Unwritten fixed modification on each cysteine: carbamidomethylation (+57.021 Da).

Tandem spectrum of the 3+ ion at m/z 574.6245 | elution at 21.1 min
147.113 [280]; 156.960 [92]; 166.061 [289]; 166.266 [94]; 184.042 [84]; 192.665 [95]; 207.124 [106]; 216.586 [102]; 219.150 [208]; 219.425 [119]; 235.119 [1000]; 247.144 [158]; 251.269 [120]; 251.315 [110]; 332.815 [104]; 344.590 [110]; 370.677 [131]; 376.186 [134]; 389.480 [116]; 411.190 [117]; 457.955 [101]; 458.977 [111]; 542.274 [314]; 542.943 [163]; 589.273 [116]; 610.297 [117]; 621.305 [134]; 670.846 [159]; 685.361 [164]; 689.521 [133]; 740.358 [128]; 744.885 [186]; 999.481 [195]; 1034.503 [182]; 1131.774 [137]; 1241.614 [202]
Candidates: {"PHFVEIDQAHESGKK": "99%"}
Modifications: none
Chemical formula: C76H116N22O24
Calculated mass: 1720.8533 Da
Precursor mass error: -0.9 ppm
Intensity explained: 46%
Bonds covered: 8 of 14
Neutral mass: 1720.852 Da
Termini: one end was not made by the enzyme
Order taken from the database: D7-A9, H10-K14
What each peak is:
147.113: y1
685.361: y6
999.481: y9
1241.614: y11
621.305: y11 2+
670.846: y12 2+
542.274: y14 3+
235.119: b2
610.297: b5
207.124: a2
376.186: int FVE

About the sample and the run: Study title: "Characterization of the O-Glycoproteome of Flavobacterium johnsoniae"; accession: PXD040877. Taxonomy: Flavobacterium johnsoniae UW101. The sample: strain: UW101; extract: SDS-PAGE gel bands, trypsin digest. Peptides were generated by digestion with trypsin. Instrument | Orbitrap Fusion Lumos.